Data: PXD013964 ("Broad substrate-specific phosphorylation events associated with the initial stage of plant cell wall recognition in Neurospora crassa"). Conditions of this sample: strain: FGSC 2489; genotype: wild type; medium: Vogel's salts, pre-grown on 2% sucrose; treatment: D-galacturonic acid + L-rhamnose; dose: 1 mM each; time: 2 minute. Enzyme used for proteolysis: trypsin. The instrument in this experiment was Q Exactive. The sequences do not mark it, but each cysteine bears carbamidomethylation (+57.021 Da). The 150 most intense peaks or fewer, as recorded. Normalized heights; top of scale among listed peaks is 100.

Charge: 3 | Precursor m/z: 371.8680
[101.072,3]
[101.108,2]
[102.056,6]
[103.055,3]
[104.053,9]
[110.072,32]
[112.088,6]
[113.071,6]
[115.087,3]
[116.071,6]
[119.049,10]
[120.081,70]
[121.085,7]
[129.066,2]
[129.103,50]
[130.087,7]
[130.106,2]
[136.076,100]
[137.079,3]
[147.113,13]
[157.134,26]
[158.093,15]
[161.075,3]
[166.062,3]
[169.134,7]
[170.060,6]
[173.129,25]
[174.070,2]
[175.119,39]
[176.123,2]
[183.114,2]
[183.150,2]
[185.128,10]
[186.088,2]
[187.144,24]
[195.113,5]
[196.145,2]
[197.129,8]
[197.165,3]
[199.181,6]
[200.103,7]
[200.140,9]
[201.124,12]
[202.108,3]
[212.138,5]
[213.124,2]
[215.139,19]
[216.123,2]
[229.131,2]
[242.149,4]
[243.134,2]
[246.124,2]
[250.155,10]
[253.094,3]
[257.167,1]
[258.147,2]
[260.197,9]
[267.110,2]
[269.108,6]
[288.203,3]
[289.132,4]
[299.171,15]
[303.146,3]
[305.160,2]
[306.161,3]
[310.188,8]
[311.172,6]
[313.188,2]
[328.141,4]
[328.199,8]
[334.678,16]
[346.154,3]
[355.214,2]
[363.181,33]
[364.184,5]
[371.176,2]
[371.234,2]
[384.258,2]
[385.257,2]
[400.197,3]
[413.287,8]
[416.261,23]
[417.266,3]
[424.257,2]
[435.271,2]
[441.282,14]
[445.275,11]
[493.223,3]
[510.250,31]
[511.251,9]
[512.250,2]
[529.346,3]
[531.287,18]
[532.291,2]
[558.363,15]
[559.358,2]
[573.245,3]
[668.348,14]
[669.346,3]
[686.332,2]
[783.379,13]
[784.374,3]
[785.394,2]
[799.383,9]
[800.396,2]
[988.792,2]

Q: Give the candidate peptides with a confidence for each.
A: KAQIYFGMR, probability 99%

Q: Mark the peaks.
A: 136.076 Imm-Y | 120.081 Imm-F | 175.119 y1 | 363.181 y3 | 510.250 y4 | 158.093 y1-NH3 | 441.282 b4 | 511.251 y4 isotope | 104.053 Imm-M | 200.140 b2 | 310.188 b3-H2O | 413.287 a4 | 328.199 b3 | 200.103 int. AQ | 121.085 Imm-F isotope | 311.172 b3-NH3 | 112.088 Imm-R-NH3 | 364.184 y3 isotope | 212.138 b4-H2O++ | 289.132 y2-NH3 | 242.149 int. QI | 346.154 y3-NH3 | 137.079 Imm-Y isotope | 493.223 y4-NH3 | 101.072 Imm-Q | 306.161 y2 | 313.188 int. AQI | 101.108 a1 | 424.257 b4-NH3 | 183.114 b2-NH3 | 176.123 y1 isotope | 512.250 y4 2nd isotope